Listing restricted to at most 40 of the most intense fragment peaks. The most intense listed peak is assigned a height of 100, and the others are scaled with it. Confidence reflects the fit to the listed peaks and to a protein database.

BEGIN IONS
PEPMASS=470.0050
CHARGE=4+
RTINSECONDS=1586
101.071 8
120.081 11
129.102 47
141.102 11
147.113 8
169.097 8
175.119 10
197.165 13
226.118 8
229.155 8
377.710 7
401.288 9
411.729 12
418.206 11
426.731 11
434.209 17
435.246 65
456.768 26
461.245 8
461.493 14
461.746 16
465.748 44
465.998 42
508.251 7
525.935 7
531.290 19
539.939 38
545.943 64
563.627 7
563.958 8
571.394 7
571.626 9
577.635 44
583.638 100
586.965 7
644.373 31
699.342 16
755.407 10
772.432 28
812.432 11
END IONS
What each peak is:
| m/z | ion |
|---|---|
| 175.12 | y1 +R |
| 401.29 | y3 +LL |
| 571.39 | y5 +GI |
| 508.25 | y14+++ |
| 545.94 | y15+++ +L |
| 583.64 | y16+++ +I |
| 465.75 | precursor-NH3++++ |
| 466.00 | precursor-NH3++++ isotope |
First choice: KILDRGEAGDNVGILLR and a calcium ion in place of two protons (+37.947 Da), position not fixed by the fragments (toss-up)

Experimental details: The study covers Cellulophaga lytica and Pseudosulfitobacter pseudonitzschiae. The sample: material: cells from agar colonies; medium: RMAR agar (1.2% agar). Digestion enzyme: trypsin. Setup: Orbitrap Exploris 480, HCD.